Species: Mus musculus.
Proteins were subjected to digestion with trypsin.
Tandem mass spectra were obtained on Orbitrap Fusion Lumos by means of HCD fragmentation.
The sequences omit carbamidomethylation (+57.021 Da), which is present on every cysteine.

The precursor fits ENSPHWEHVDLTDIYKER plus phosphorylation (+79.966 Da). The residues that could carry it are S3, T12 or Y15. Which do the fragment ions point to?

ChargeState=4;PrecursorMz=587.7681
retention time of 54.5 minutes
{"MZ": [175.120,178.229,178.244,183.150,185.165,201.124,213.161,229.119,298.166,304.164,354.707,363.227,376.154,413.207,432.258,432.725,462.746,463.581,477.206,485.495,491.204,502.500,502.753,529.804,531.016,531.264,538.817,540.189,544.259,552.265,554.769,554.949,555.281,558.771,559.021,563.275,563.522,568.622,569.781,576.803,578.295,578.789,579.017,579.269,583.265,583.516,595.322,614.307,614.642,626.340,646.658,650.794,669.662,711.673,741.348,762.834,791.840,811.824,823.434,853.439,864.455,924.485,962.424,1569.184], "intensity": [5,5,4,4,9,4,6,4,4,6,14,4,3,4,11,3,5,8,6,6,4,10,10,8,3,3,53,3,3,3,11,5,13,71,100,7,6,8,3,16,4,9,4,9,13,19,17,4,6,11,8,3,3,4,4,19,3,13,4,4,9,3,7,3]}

The modification lies on S3, hence ENS[Phospho]PHWEHVDLTDIYKER. It is S3, and not T12, that fits y11(3+) at 463.581, y9(2+) at 576.803 and y10(2+) at 626.340. A modification at S3 accounts for y5(2+) at 354.707, y9(2+) at 576.803 and y4 at 595.322, whereas one at Y15 does not.

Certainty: 99%
Labelled peaks: y1 (175.120); y4(2+) (298.166); y2 (304.164); y5(2+) (354.707); y3 (432.258); y7(2+) (462.746); y11(3+) (463.581); b8-18(2+) (540.189); parent-98(4+) (563.275); parent-98(4+) 13C (563.522); y13(3+) (568.622); y9(2+) (576.803); y4-17 (578.295); parent-18(4+) (583.265); parent-17(4+) (583.516); y4 (595.322); y14(3+) (614.307); y14(3+) 13C (614.642); y10(2+) (626.340); y15(3+) (646.658); b13-18(2+) (811.824); y6 (823.434); y7 (924.485)